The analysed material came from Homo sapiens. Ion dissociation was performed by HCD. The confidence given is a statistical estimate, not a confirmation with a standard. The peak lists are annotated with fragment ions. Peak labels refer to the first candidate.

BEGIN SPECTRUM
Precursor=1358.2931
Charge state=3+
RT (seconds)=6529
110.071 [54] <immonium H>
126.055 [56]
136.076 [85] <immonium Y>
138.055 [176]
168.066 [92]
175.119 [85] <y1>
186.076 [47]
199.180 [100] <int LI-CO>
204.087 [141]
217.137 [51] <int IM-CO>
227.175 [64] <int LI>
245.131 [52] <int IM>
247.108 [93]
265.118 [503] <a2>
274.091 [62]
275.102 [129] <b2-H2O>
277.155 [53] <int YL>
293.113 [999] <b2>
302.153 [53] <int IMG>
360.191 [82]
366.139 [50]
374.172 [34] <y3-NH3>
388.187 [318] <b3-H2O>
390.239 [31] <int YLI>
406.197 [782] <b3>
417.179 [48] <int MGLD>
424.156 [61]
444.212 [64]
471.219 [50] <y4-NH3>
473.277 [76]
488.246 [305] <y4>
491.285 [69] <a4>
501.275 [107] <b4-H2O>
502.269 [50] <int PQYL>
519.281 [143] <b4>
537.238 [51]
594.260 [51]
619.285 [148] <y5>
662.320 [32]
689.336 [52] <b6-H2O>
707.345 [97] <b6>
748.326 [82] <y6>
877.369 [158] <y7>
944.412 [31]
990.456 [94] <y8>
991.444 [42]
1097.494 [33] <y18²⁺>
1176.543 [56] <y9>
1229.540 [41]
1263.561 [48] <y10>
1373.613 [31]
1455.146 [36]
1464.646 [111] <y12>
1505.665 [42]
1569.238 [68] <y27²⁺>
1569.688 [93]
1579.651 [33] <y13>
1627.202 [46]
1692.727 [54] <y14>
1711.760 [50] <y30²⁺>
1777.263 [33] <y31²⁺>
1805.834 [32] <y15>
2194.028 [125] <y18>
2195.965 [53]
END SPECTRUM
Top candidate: EYLIMGLDGATYDLEGHPQYLLDSNSWIEEMPSER at M+1
Conf.: toss-up
Not ruled out: EYLIMGLDGATYDLEGHPQ(+0.98)YLLDSNSWIEEMPSER [toss-up]
The extra dalton could be deamidation or an isotope peak.
Observed mass: 4071.857 Da (M+1 peak)